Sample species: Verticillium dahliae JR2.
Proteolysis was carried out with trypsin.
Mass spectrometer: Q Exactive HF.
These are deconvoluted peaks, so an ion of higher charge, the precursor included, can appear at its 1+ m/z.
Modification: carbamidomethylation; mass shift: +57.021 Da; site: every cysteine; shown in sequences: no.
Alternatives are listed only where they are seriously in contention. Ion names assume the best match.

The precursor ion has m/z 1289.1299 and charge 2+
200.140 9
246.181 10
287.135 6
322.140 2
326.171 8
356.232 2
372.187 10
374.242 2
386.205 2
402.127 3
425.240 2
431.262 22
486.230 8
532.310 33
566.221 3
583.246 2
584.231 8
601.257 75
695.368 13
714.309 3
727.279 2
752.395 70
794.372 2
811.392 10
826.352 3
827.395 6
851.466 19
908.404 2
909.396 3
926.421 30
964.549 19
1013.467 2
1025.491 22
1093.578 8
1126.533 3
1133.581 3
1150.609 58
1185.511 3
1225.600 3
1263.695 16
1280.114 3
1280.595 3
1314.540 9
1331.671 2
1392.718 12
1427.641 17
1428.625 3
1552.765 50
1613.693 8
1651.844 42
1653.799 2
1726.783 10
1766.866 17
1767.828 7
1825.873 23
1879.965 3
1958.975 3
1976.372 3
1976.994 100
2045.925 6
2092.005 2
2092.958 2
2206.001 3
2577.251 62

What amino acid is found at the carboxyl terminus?
Lysine (K)

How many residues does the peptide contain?
Residues: 24.

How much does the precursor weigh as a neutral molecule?
(m/z − 1.00728) × 2 = 2576.245 Da.

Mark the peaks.
246.181 is y2, 374.242 is y3, 431.262 is y4, 532.310 is y5, 695.368 is y6, 752.395 is y7, 851.466 is y8, 964.549 is y9, 1093.578 is y10, 1150.609 is y11, 1263.695 is y12, 1392.718 is y13, 1552.765 is y14, 1651.844 is y15, 1766.866 is y16, 1879.965 is y17, 1976.994 is y18, 2092.005 is y19, 200.140 is b2, 372.187 is b4, 486.230 is b5, 601.257 is b6, 811.392 is b8, 926.421 is b9, 1025.491 is b10, 1185.511 is b11, 1314.540 is b12, 1427.641 is b13, 1613.693 is b15, 1726.783 is b16, 1825.873 is b17, 2045.925 is b19, 356.232 is y3-H2O, 1133.581 is y11-NH3, 1958.975 is y18-H2O, 583.246 is b6-H2O, 584.231 is b6-NH3, 794.372 is b8-NH3, 908.404 is b9-H2O, 909.396 is b9-NH3, 1280.114 is p-H2O^2+, 1280.595 is p-NH3^2+, 2577.251 is p, 287.135 is int TGQ, 322.140 is int GYT, 326.171 is int DPL, 386.205 is int TGQV, 402.127 is int GDND, 425.240 is int PLDV, 714.309 is int PLDVCE

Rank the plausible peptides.
AKGDNDPLDVCEIGELVGYTGQVK
How sure: very strong, 99%